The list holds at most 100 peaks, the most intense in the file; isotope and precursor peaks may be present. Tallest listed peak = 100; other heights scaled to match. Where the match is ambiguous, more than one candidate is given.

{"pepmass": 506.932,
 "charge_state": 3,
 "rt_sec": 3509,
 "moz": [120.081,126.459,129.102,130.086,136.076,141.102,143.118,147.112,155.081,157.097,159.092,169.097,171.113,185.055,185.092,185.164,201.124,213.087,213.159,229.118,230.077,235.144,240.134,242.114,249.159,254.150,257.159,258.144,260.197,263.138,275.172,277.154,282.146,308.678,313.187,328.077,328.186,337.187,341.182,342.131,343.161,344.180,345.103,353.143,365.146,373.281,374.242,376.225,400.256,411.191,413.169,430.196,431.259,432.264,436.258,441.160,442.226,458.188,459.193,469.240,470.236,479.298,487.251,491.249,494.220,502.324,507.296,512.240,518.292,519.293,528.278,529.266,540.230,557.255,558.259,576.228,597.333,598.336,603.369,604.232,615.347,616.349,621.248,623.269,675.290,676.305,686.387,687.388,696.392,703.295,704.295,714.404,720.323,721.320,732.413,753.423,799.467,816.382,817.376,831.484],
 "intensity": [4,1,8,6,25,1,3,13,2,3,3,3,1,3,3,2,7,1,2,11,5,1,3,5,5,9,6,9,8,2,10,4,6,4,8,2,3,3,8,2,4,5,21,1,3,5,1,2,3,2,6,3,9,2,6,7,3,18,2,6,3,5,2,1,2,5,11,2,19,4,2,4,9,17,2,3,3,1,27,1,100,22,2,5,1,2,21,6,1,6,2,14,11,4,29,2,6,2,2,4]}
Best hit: DNDLVYLAPSGVQK, probability 99%
Modified residues: none
Formula: C67H107N17O23
Explained intensity: 67%
Cleavages seen: 12 of 13
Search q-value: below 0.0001
Protein match: Methylthioribulose-1-phosphate dehydratase (MDE1, A0A8S8ZZ09)
Observed mass: 1517.774 Da
Peak labels: y1+ at 147.112, y2+ at 275.172, y3+ at 374.242, y4+ at 431.259, y5+ at 518.292, y6+ at 615.347, y7+ at 686.387, y8+ at 799.467, b2+ at 230.077, b3+ at 345.103, b4+ at 458.188, b5+ at 557.255, b6+ at 720.323, y1-H2O+ at 129.102, y1-NH3+ at 130.086, y2-H2O+ at 257.159, y2-NH3+ at 258.144, y6-H2O+ at 597.333, b3-NH3+ at 328.077, b4-NH3+ at 441.160, b5-NH3+ at 540.230, b6-NH3+ at 703.295, b7-NH3+ at 816.382, a4+ at 430.196, internal AP-CO at 141.102, internal GV at 157.097, internal AP at 169.097, internal PS at 185.092, internal LV-CO at 185.164, internal DL-CO at 201.124, internal LV at 213.159, internal DL at 229.118, internal VY-CO at 235.144, internal PSG at 242.114, internal YL-CO at 249.159, internal VY at 263.138, internal YL at 277.154, internal DLV at 328.186, internal PSGV at 341.182, internal NDL at 343.161, internal LVY at 376.225, internal NDLV at 442.226, internal PSGVQ at 469.240, internal DLVY at 491.249, immonium Y at 136.076, y4+ isotope at 432.264, b4+ isotope at 459.193, y5+ isotope at 519.293, b5+ isotope at 558.259, y6-H2O+ isotope at 598.336, y6+ isotope at 616.349, y7+ isotope at 687.388, b6-NH3+ isotope at 704.295

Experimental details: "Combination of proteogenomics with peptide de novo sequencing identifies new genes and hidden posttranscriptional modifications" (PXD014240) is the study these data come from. Taxonomy: Sordaria macrospora. Sample details: strain: R19027 (wild type); genotype: wild type; genome: PRJNA391581; material: mycelium; time: 7 days; medium: BMM liquid medium; method: trypsin digestion, pH 8. The proteins were cleaved with trypsin.